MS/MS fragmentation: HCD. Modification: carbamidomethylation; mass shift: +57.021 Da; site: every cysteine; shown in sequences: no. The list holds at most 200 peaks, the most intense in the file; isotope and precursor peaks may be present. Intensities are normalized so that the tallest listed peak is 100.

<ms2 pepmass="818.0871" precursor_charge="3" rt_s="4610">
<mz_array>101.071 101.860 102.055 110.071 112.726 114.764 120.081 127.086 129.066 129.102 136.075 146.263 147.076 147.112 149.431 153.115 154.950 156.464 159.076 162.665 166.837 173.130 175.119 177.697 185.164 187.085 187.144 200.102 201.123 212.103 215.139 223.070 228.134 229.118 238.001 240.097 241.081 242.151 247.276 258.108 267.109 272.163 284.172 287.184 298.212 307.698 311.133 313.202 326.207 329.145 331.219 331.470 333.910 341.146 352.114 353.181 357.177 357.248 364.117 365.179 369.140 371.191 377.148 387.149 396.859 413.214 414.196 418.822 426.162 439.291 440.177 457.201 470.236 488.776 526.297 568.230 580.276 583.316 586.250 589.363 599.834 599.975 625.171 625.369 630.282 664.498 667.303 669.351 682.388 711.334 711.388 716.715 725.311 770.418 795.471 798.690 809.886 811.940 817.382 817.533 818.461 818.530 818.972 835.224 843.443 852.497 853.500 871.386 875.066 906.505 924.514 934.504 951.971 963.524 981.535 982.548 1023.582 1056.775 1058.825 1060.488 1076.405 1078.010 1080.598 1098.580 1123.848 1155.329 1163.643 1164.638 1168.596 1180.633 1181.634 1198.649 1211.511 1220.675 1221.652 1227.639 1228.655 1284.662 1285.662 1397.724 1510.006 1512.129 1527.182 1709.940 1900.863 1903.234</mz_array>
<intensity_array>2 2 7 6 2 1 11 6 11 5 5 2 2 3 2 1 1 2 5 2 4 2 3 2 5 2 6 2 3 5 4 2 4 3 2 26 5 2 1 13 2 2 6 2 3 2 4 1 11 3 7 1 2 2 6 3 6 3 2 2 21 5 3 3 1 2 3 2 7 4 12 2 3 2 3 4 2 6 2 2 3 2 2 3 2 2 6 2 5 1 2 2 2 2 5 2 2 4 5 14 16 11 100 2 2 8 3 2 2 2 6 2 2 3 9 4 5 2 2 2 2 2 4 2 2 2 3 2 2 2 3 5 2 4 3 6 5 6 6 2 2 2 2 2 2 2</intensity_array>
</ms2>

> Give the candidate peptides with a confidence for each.
EQEAQVEQLLGM(ox)VEGLVLEHKG (99%)

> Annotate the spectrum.
240.10 b2-H2O, 369.14 b3-H2O, 258.11 b2, 440.18 b4-H2O, 981.54 y9, 852.50 y8, 102.06 a1, 110.07 H immonium, 1227.64 y11, 357.18 int QVE, 1284.66 y12, 1285.66 y12 iso1, 667.30 b6-H2O, 583.32 y5, 795.47 y7, 241.08 b2-NH3, 682.39 y6, 371.19 int EQL, 1080.60 y10, 568.23 b5-H2O, 311.13 int QEA-H2O, 387.15 b3, 963.52 y9-H2O, 329.15 int QEA, 1163.64 y11-CH4SO, 470.24 y4, 353.18 int EQL-H2O, 853.50 y8 iso1, 1397.72 y13, 586.25 b5, 101.07 Q immonium, 1164.64 y11-CH4SO iso1, 457.20 int QEAQ, 1168.60 b10

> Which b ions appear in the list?
b2, b3, b5 and b10.